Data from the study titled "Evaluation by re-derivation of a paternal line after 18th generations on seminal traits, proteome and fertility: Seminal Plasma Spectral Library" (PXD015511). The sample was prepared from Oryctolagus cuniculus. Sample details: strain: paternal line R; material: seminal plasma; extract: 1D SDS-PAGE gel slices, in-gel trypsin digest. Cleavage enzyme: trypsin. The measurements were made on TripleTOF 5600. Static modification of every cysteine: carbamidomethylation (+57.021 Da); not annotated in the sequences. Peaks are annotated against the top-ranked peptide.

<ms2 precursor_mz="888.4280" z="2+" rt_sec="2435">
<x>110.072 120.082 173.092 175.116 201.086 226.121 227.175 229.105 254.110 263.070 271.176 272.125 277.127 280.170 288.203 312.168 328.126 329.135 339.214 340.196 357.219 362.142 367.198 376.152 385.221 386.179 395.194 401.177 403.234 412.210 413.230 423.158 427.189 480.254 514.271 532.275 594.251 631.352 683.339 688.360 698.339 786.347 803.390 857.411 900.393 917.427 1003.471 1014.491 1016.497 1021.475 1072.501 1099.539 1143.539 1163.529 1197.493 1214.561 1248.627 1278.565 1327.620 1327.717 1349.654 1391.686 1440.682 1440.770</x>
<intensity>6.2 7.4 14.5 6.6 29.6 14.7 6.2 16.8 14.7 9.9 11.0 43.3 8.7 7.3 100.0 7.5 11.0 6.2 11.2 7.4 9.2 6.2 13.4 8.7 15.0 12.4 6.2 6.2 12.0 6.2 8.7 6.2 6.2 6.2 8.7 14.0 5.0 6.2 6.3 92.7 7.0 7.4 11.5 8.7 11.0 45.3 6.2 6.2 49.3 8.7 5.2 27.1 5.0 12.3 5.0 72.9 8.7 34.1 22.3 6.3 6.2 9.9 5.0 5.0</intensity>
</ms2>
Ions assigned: 173.09 a2, 175.12 y1, 201.09 b2, 227.18 int(LL), 254.11 b3-H2O, 263.07 int(DM(+15.99)), 271.18 y2-NH3, 272.13 b3, 288.20 y2, 367.20 b4-H2O, 376.15 int(LDM(+15.99)), 385.22 y3-H2O, 403.23 y3, 514.27 y4-H2O, 532.28 y4, 631.35 y5, 688.36 y6, 803.39 y7, 900.39 y8-NH3, 917.43 y8, 1016.50 y9, 1099.54 y10-CH4SO, 1163.53 y10, 1214.56 y11-CH4SO, 1278.57 y11
Candidate sequences:
1. EAALLDM(+15.99)VNDGVEDLR (prob. 99%)
Modified residues: oxidation on M7; Formula: C73H122N20O29S; Error: +0.4 ppm; Bonds covered: 13 of 15; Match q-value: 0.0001; Taxon: Oryctolagus cuniculus; Neutral mass: 1774.841 Da